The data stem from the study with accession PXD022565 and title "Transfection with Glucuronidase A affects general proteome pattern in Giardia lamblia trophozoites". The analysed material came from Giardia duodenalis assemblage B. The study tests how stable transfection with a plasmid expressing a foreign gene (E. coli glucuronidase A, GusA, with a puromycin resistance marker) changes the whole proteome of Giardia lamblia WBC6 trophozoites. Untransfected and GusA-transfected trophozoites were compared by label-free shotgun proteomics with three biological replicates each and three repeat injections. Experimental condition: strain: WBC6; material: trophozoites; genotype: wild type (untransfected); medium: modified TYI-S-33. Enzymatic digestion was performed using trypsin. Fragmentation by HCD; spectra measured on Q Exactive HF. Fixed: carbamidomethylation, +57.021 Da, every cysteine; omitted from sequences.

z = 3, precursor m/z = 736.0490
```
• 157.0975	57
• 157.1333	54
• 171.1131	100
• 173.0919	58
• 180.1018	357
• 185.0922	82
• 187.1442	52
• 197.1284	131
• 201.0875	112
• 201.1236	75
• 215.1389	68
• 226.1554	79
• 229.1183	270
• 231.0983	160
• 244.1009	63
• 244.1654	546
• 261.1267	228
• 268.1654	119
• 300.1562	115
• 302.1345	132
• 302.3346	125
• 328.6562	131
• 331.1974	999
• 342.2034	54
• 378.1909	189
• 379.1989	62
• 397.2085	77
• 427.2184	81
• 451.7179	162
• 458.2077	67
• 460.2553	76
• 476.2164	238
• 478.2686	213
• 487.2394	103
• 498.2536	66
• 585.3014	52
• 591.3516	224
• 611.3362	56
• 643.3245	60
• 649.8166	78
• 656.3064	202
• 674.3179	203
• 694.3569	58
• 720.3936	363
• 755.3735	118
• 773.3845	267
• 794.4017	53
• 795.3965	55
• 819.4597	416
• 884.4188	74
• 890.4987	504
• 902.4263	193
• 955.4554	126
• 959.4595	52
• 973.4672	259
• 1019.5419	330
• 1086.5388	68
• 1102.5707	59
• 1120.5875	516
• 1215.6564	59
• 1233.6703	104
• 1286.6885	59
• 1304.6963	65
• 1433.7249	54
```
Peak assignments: y2 +PK = 244.1654, y3 +S = 331.1974, y4 +F = 478.2686, y5 +L = 591.3516, y6 +E = 720.3936, y7 +V = 819.4597, y8 +A = 890.4987, y9 +E = 1019.5419, y10 +T = 1120.5875, y11 +L = 1233.6703, y12 +A = 1304.6963, b2 +IM(+15.99) = 261.1267, b4 +TN = 476.2164, b6 +PT = 674.3179, b7 +V = 773.3845, b8 +E = 902.4263, b9 +A = 973.4672, b10 +L = 1086.5388, y2-H2O = 226.1554, y3-H2O 2+ = 157.0975, y4-H2O = 460.2553, y10-H2O = 1102.5707, y11-H2O = 1215.6564, y12-H2O = 1286.6885, b2-CH4SO = 197.1284, b4-H2O = 458.2077, b6-H2O = 656.3064, b7-H2O = 755.3735, b8-H2O = 884.4188, b9-H2O = 955.4554, int AV = 171.1131, int EA-CO = 173.0919, int SP = 185.0922, int LT-CO = 187.1442, int EA = 201.0875, int TV = 201.1236, int LT = 215.1389, int VE = 229.1183, int TE = 231.0983, int VEA = 300.1562, int TEA = 302.1345, int VEL = 342.2034, int PTVE = 427.2184, int PTVEA = 498.2536, int PTVEAL = 611.3362
Call: IM(+15.99)TNPTVEALTEAVELFSPK
Certainty: almost certain, 99%
Modified residues: oxidation on M2
Molecular formula: C98H160N22O33S
Calculated monoisotopic mass: 2205.1239 Da
Bonds covered: 15 of 19
Precursor neutral mass: 2205.125 Da
Residues the ladder does not order: I1-M2, T3-N4, P5-T6, P19-K20